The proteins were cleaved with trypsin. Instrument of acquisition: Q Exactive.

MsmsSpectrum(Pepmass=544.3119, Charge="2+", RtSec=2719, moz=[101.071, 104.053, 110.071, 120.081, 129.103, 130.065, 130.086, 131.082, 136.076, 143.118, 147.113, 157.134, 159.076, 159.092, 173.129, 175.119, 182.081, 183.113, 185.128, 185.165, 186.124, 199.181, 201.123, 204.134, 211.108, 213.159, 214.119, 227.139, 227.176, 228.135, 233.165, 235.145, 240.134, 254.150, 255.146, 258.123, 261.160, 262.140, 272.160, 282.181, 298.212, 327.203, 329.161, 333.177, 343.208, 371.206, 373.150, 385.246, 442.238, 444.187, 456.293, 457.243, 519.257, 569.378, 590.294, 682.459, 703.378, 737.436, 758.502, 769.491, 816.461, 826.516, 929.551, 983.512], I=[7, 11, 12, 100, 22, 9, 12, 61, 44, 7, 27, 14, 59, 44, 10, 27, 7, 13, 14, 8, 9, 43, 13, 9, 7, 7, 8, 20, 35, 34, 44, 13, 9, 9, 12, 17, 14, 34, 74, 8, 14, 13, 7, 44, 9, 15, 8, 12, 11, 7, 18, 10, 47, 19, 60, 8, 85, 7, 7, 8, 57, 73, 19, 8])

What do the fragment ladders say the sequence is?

The precursor at m/z 544.3119, charge 2+, has a neutral mass of 1086.609 Da.

Reading from the C-terminal end, the y series starts at water plus a proton (19.018):
y1 147.113: +128.095 = K
y2 262.140: +115.027 = D
y3 333.177: +71.037 = A
y4 519.257: +186.080 = W
y5 590.294: +71.037 = A
y6 703.378: +113.084 = L/I
y7 816.461: +113.083 = L/I
y8 929.551: +113.090 = L/I
Last y ion to whole peptide (MH+): 158.07 = a gap that may be A + S, or G + T (this step gives no order)

b series (read from the N-terminus; start 1.007, a proton):
b2 159.076: +158.069 = a gap that may be A + S, or G + T (this step gives no order)
b3 272.160: +113.084 = L/I
b4 385.246: +113.086 = L/I

These singly charged ions give only part of the sequence: <158.069>LLLAWADK. Any L could be I.

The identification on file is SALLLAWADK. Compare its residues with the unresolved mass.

SA weighs 158.069, for the gap of 158.069.
Peptide mass: 1086.607 Da (calculated).

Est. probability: 99%
What each peak is: y6 (703.378); b3 (272.160); a2 (131.082); y5 (590.294); b2 (159.076); y7 (816.461); y4 (519.257); imm W (159.092); y3 (333.177); internal LL-CO (199.181); internal LL (227.176); y2 (262.140); y1 (147.113); y1-H2O (129.103); y8 (929.551); internal AW (258.123); internal LAW (371.206); internal AL-CO (157.134); internal AL (185.128); internal ALL (298.212); b4 (385.246); y1-NH3 (130.086); b3-H2O (254.150); internal WAD (373.150); internal AWAD (444.187); b7-H2O (737.436); internal AWA (329.161)